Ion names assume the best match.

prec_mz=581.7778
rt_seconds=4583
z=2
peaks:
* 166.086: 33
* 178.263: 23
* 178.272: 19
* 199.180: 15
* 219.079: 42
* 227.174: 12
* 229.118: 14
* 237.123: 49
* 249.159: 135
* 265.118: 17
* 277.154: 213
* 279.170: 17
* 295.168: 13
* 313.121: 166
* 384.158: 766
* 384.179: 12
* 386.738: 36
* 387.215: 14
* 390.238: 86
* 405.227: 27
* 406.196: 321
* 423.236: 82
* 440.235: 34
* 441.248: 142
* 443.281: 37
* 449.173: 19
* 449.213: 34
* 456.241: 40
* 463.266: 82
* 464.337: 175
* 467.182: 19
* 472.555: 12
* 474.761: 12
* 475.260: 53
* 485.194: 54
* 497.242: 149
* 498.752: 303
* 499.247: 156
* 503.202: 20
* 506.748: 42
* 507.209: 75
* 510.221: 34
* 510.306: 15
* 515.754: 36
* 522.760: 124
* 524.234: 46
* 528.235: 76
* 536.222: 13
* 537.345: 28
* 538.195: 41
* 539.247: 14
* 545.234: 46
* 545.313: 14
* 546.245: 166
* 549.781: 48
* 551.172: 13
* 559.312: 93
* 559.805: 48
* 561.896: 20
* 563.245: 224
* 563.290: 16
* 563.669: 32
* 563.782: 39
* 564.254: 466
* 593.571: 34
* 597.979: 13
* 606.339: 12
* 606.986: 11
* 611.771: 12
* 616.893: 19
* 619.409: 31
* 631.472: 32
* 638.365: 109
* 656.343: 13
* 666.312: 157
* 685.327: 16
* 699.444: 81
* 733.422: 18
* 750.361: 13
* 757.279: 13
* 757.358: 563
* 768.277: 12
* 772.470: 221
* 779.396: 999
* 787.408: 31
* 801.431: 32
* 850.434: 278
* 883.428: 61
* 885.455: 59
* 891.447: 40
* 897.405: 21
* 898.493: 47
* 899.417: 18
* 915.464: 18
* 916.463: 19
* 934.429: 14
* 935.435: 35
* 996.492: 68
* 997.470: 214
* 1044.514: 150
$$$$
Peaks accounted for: 166.086 y(1), 313.121 y(2), 384.158 y(3), 497.242 y(4), 757.358 y(6), 277.154 b(2), 406.196 b(3), 666.312 b(5), 779.396 b(6), 850.434 b(7), 997.470 b(8), 249.159 a(2), 549.781 p-CH4SO++, 219.079 internal AM[Oxidation]
Proposed sequence: IYEPYLAM[Oxidation]F 99%
Theoretical neutral mass: 1161.5416 Da
Precursor error: -0.5 ppm
Backbone bonds with an ion: 6 of 8
Protein match: Transient receptor potential cation channel subfamily M member 8 (TRPM8, Q7Z2W7)
Location: 904-912
Organism: Homo sapiens
Order taken from the database: I1-Y2, P4-Y5

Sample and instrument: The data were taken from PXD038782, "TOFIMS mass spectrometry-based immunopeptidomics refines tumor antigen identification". Sample source (organism): Homo sapiens. The peptides went into the measurement without being digested by a protease. Fragmentation: CID.